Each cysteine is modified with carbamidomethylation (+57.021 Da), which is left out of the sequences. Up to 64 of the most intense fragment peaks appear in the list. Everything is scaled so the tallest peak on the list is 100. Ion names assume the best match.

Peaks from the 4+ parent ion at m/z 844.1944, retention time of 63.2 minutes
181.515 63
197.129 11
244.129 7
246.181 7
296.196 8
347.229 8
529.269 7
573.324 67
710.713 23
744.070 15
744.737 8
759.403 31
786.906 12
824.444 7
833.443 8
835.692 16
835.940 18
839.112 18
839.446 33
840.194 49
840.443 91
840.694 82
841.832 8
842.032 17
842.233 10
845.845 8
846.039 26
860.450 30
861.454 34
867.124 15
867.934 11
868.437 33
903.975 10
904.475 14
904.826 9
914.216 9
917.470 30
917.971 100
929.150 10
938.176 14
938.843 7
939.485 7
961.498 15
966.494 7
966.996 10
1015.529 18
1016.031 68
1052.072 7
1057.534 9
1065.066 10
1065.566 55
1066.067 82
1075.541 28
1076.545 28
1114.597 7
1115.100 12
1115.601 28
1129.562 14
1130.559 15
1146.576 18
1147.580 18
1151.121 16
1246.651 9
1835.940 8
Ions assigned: 573.324 is y5+, 759.403 is y6+, 917.470 is b17++, 860.450 is y7+, 1076.545 is y9+ isotope, 1075.541 is y9+, 1115.601 is b21++ 2nd isotope, 1015.529 is b19++, 1147.580 is y10+ isotope, 1146.576 is y10+, 961.498 is y8+, 1115.100 is b21++ isotope, 867.934 is b16++, 1065.066 is b20++, 1057.534 is y9-H2O+, 296.196 is int. VPV, 347.229 is y3+, 1114.597 is b21++, 529.269 is y9-H2O++, 246.181 is y2+
Top candidate: GGDPLHSLLNIM[+15.9949]HGLYVPVVVANTTWPETVK, 0.90
Elemental formula: C154H241N39O44S
Calculated mass: 3372.7540 Da
Mass error: -1.6 ppm
Intensity explained: 26%
Order not shown by the fragments: G1-Y16, P18-V19, P27-E28, V30-K31

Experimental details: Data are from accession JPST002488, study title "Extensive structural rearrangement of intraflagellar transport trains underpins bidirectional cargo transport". organism=Chlamydomonas reinhardtii. The sample: strain: CC-4422 (dhc1b-3, mt+); genotype: dhc1b-3 temperature-sensitive dynein-2 heavy chain mutant; material: cilia; treatment: 34 °C for 10 hours, in situ DSSO cross-linking; medium: Tris-acetate-phosphate (TAP); extract: DSSO cross-linked peptides, size exclusion chromatography fraction; fraction: SEC B2. Protein cleavage by trypsin. The measurements were made on Orbitrap Eclipse.